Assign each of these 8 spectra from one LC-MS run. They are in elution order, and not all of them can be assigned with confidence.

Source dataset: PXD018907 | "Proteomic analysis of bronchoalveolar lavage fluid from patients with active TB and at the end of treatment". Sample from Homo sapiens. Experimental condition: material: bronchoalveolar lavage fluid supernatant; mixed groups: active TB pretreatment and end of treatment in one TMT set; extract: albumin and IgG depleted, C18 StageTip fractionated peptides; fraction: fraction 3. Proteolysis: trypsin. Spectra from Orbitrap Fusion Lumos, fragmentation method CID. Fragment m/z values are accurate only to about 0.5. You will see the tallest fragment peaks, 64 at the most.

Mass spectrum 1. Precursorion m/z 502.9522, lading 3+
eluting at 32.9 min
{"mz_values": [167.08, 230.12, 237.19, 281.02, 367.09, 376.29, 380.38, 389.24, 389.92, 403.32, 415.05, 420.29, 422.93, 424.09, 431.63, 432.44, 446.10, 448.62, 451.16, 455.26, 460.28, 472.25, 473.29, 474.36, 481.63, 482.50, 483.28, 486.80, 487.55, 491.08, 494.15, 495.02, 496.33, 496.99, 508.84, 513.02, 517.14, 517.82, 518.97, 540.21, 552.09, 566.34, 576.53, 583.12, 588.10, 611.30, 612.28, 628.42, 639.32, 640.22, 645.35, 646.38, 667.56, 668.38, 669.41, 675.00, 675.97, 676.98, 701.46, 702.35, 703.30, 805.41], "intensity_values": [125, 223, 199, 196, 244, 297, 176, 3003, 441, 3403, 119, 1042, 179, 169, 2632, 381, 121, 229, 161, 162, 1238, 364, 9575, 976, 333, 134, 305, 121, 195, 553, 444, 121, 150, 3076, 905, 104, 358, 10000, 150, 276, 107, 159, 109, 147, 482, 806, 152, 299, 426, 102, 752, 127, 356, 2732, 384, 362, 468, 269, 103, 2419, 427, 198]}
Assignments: y1 at 376.29; y2 at 473.29; y4 at 645.35; y5 at 702.35; y6^2+ at 420.29; y7^2+ at 448.62; b3 at 483.28; b4 at 540.21; b5 at 611.30; b6 at 668.38; b7^2+ at 403.32; b8^2+ at 431.63; b9^2+ at 460.28; b10^2+ at 517.82; b10-18^2+ at 508.84; parent-18^3+ at 496.99; y2 isotope at 474.36; b5 isotope at 612.28; y4 isotope at 646.38; b6 isotope at 669.41; y5 isotope at 703.30
Shortlist: {"(tmt)-PGVGAGHGGDPK(tmt)": "99%"}
Mass error: -0.6 ppm
Intensity explained: 77%
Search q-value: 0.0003
Source protein: Immortalization up-regulated protein (IMUP, Q9GZP8)

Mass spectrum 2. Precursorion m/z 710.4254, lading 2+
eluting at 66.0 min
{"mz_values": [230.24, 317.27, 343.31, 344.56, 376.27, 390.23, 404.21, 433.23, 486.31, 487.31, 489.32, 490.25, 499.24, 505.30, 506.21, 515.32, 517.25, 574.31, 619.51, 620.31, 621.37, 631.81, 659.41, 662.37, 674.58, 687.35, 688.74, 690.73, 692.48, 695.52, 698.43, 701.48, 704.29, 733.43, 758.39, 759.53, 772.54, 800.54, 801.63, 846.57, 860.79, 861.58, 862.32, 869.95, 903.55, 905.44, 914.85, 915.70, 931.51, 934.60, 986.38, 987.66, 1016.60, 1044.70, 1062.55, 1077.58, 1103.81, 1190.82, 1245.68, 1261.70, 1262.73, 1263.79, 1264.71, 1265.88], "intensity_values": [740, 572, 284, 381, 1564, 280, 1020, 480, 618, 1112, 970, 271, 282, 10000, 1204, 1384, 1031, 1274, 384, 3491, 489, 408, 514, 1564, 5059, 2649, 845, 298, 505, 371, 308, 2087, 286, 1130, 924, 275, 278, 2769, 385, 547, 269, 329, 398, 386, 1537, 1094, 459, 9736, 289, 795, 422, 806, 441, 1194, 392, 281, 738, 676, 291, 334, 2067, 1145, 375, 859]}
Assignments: y2 at 505.30; y3 at 620.31; y4 at 733.43; y5 at 846.57; y6 at 903.55; b1 at 317.27; b2 at 404.21; b3 at 517.25; b4 at 574.31; b5 at 687.35; b6 at 800.54; b7 at 915.70; b8 at 1044.70; y2-18 at 487.31; b3-18 at 499.24; a3 at 489.32; a5 at 659.41; a6 at 772.54; y1 or a2 at 376.27; parent-18^2+ at 701.48; y2 isotope at 506.21; y3 isotope at 621.37; b6 isotope at 801.63
Shortlist: {"(tmt)-SSIGLIN(deam)EK(tmt)": "99%"}
Mass error: -1.7 ppm
Intensity explained: 62%
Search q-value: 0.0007
Source protein: BPI fold-containing family B member 1 (BPIFB1, Q8TDL5)

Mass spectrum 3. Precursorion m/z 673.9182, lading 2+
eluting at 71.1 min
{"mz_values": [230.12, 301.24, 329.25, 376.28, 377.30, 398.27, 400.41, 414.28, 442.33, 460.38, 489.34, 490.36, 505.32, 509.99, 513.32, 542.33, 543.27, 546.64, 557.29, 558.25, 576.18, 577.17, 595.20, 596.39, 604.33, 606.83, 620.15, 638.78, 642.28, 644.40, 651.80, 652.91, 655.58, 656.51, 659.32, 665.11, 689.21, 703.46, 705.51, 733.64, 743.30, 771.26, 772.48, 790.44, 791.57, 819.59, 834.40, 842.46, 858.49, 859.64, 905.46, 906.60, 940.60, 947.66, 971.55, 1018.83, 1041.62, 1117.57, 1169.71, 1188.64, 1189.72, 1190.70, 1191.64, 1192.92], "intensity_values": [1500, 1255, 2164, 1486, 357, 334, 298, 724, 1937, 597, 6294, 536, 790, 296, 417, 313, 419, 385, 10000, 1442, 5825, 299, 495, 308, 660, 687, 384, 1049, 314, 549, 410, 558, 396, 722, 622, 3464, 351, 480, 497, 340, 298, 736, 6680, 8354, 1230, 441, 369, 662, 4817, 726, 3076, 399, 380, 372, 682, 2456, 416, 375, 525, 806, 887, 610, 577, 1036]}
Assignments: y1 at 376.28; y2 at 489.34; y3 at 604.33; y4 at 703.46; y5 at 790.44; y6 at 905.46; y7^2+ at 509.99; b1 at 329.25; b2 at 442.33; b3 at 557.29; b4 at 644.40; b6 at 858.49; b7 at 971.55; a1 at 301.24; a2 at 414.28; parent-18^2+ at 665.11; y1 isotope at 377.30; y2 isotope at 490.36; b3 isotope at 558.25; y5 isotope at 791.57; b6 isotope at 859.64; y6 isotope at 906.60
Shortlist: {"(tmt)-VIN(deam)SVDIK(tmt)": "99%"}
Mass error: -0.3 ppm
Intensity explained: 59%
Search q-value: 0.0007
Source protein: WD repeat-containing protein 1 (WDR1, O75083)

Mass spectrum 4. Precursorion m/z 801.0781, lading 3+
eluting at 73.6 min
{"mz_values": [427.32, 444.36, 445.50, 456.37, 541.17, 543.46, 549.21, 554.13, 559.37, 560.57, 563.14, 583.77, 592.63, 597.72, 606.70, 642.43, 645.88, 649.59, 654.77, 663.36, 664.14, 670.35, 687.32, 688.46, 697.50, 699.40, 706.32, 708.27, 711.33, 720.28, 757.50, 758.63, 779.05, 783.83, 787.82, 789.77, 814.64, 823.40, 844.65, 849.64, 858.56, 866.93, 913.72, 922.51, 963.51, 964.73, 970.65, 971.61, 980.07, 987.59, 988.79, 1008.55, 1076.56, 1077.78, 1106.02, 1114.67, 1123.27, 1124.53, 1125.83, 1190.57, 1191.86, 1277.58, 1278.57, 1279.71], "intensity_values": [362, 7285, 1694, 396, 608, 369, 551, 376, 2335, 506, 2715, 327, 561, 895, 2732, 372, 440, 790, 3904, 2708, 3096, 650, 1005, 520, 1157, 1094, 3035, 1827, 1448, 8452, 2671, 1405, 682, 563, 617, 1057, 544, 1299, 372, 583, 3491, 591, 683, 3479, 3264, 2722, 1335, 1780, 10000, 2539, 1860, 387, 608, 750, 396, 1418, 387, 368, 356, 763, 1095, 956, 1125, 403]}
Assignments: y4 at 444.36; y5 at 559.37; y6 at 687.32; y8 at 963.51; y9 at 1076.56; y10 at 1190.57; y11 at 1277.58; y12^2+ at 708.27; b2 at 456.37; b3 at 543.46; b4 at 642.43; b5 at 757.50; b6 at 858.56; b7 at 987.59; b8 at 1124.53; b8^2+ at 563.14; b9^2+ at 606.70; b10^2+ at 663.36; b11^2+ at 720.28; y4-17 at 427.32; y6-17 at 670.35; b15-18^2+ at 970.65; y4 isotope at 445.50; y6 isotope at 688.46; b5 isotope at 758.63
Shortlist: {"(tmt)-LISVDTEHSNIYLQN(deam)GPDR": "98%"}
Mass error: +0.0 ppm
Intensity explained: 49%
Source protein: Ceruloplasmin (CP, P00450)

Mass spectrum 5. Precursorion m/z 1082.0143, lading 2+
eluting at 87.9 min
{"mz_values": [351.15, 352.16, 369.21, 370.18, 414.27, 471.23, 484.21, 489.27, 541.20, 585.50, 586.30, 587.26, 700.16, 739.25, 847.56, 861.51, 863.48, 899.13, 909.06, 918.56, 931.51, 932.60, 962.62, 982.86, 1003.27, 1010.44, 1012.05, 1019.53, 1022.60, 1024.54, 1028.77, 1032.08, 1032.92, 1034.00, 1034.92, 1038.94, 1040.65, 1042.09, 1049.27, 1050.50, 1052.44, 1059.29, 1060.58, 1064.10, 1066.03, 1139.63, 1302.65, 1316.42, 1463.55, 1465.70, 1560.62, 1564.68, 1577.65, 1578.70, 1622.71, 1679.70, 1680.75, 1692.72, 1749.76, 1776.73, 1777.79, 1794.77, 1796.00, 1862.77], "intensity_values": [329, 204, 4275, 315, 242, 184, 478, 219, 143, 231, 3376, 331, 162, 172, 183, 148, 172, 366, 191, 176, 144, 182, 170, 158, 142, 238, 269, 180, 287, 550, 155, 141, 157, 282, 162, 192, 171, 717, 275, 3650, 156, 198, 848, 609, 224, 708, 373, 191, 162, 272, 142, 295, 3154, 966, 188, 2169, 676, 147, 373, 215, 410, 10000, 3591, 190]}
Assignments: y3 at 369.21; y4 at 484.21; y8 at 1024.54; y12 at 1577.65; y14 at 1749.76; b2 at 414.27; b4 at 586.30; b7 at 1010.44; b8 at 1139.63; b9 at 1302.65; b10 at 1465.70; b11 at 1564.68; b12 at 1679.70; b13 at 1794.77; y3-18 at 351.15; b13-18 at 1776.73; b13-17 at 1777.79; y3 isotope at 370.18; b4 isotope at 587.26; y12 isotope at 1578.70; b12 isotope at 1680.75
Shortlist: {"(tmt)-ALGN(deam)NFYEYYVDDPPR": "95%"}
Mass error: -0.9 ppm
Intensity explained: 64%
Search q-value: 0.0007
Source protein: GTP cyclohydrolase 1 feedback regulatory protein (GCHFR, P30047)

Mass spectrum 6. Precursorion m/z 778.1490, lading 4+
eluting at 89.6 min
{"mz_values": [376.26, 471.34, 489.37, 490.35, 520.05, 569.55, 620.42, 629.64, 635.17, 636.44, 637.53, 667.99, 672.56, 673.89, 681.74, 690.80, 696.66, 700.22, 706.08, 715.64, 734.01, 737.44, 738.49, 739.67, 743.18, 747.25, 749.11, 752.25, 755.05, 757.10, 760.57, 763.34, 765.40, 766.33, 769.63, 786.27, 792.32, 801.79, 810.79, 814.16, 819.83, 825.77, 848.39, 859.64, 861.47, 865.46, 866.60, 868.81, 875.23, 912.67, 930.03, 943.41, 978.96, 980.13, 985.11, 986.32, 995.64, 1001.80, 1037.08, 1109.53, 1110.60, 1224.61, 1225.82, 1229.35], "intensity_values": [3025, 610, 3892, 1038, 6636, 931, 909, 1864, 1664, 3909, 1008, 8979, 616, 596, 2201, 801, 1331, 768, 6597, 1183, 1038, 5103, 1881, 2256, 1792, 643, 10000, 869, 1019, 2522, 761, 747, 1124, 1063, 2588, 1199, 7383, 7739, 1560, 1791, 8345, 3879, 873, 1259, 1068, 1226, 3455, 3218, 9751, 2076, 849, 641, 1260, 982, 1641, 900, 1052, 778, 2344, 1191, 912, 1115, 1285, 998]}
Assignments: y1 at 376.26; y2 at 489.37; y3 at 636.44; y4 at 737.44; y5 at 866.60; y6 at 995.64; y7 at 1110.60; b7^2+ at 520.05; b8^2+ at 569.55; b9^2+ at 635.17; b11^2+ at 765.40; b14^2+ at 943.41; b19^3+ at 825.77; y2-18 at 471.34; b13-18^2+ at 865.46; b16^3+ or b10-18^2+ at 706.08; y2 isotope at 490.35; y3 isotope at 637.53; y4 isotope at 738.49
Shortlist: {"(tmt)-LVRPEVDVMC(cam)TAFHDN(deam)EETFLK(tmt)": "35%", "(tmt)-LVR(cit)PEVDVMC(cam)TAFHDNEETFLK(tmt)": "35%"}

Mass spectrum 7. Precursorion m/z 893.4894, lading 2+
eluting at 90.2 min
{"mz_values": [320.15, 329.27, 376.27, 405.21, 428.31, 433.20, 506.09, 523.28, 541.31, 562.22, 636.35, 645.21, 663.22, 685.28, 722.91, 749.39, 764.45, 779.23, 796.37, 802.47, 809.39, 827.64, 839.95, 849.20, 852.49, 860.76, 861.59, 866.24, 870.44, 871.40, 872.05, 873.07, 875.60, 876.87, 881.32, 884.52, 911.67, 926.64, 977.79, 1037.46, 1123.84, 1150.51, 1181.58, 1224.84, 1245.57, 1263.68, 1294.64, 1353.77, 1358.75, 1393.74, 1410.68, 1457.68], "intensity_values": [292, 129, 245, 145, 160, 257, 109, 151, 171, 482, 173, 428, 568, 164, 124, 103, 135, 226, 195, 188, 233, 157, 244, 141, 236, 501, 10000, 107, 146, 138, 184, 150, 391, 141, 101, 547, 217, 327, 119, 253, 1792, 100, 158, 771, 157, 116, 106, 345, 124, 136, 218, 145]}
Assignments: y1 at 376.27; b5 at 809.39; b7 at 1037.46; b10 at 1410.68; parent-18^2+ at 884.52
Shortlist: {"(tmt)-FESTDLDM(ox)LIK(tmt)": "55%"}

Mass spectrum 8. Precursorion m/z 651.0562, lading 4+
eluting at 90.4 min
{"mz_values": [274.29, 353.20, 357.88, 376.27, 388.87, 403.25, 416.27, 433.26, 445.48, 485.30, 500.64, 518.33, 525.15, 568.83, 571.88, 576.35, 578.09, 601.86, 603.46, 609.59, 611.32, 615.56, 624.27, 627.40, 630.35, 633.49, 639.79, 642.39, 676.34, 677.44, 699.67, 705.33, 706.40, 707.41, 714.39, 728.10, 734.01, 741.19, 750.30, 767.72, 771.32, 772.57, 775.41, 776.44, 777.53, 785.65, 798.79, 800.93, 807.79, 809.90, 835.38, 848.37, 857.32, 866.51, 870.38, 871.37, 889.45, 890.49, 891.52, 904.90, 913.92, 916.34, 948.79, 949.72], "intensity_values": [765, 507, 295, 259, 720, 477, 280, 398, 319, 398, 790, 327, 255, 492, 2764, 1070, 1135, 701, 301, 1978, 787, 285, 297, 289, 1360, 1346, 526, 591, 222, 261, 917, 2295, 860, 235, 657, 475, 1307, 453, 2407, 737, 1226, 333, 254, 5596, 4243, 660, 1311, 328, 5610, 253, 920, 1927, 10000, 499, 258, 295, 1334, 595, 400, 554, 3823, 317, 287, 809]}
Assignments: -
Shortlist: unknown